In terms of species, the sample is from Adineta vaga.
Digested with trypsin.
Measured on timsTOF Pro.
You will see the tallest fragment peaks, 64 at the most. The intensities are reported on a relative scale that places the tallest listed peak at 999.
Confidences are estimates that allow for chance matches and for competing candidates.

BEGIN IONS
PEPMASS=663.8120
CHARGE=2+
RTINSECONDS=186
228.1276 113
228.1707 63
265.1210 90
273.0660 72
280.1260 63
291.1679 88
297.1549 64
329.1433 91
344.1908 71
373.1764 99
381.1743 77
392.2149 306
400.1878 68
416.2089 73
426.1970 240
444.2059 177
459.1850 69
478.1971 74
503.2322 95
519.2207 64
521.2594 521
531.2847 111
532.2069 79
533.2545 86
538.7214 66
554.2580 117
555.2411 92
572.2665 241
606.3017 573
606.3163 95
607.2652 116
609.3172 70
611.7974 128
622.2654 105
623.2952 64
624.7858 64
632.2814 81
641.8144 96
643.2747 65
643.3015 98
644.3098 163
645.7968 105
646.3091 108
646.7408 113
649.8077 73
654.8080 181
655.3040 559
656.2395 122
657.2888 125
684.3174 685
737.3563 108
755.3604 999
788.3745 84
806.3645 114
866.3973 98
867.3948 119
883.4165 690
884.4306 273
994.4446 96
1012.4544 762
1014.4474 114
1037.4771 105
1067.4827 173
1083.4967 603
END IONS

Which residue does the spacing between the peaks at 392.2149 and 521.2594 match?
Here the gap is 129.0445, a match for glutamate (E) with its residue mass of 129.0426.

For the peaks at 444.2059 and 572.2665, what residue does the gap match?
Observed difference: 128.0606. Matching residue: glutamine (Q). Residue mass: 128.0586.

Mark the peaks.
- 291.1679: y(3)
- 297.1549: b(3)-H2O
- 329.1433: internal AEQ
- 392.2149: y(4)
- 426.1970: b(4)-H2O
- 444.2059: b(4)
- 521.2594: y(5)
- 533.2545: y(10)-H2O 2+
- 538.7214: b(10)-NH3 2+
- 554.2580: b(5)-H2O
- 555.2411: b(5)-NH3
- 572.2665: b(5)
- 606.3017: y(11) 2+
- 643.3015: b(6)
- 654.8080: precursor-H2O 2+
- 655.3040: precursor-NH3 2+
- 684.3174: y(6)
- 737.3563: y(7)-H2O
- 755.3604: y(7)
- 806.3645: b(7)
- 866.3973: y(8)-NH3
- 883.4165: y(8)
- 994.4446: y(9)-H2O
- 1012.4544: y(9)
- 1083.4967: y(10)

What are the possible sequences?
DKAEQAYETGSK (99%)

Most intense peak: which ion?
m/z 755.3604 represents y(7), namely the last 7 residues (AYETGSK), charge 1+.